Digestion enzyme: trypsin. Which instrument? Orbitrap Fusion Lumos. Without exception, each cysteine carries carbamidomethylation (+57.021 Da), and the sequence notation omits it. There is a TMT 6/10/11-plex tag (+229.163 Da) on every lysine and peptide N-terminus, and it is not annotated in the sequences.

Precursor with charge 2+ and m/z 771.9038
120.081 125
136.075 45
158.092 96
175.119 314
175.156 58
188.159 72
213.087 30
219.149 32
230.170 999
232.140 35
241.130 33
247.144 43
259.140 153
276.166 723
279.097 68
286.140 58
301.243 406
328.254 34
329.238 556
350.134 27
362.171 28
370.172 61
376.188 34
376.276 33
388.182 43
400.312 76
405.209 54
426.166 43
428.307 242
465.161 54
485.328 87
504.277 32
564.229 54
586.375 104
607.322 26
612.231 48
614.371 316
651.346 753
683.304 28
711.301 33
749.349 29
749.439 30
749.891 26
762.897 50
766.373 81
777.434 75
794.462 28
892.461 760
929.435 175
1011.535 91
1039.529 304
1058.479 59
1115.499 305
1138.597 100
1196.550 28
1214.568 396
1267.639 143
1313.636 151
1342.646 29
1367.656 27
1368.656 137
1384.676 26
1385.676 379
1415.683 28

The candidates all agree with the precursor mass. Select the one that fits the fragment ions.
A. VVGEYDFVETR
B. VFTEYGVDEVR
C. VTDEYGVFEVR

Choose A, VVGEYDFVETR.

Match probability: 99%
Fragment assignments: 120.081 immonium F; 136.075 immonium Y; 158.092 y1-NH3; 175.119 y1; 219.149 int. FV-CO; 230.170 intact tag; 247.144 int. FV; 259.140 y2-NH3; 276.166 y2; 279.097 int. YD; 286.140 int. VGE; 301.243 a1; 329.238 b1; 350.134 int. GEY; 362.171 int. DFV; 376.188 int. FVE; 388.182 y3-NH3; 400.312 a2; 405.209 y3; 426.166 int. YDF; 428.307 b2; 465.161 int. GEYD; 485.328 b3; 504.277 y4; 586.375 a4; 614.371 b4; 651.346 y5; 749.349 y6-NH3; 749.439 a5; 762.897 precursor-H2O++; 766.373 y6; 777.434 b5; 892.461 b6; 929.435 y7; 1011.535 a7; 1039.529 b7; 1058.479 y8; 1115.499 y9; 1138.597 b8; 1196.550 y10-H2O; 1214.568 y10; 1267.639 b9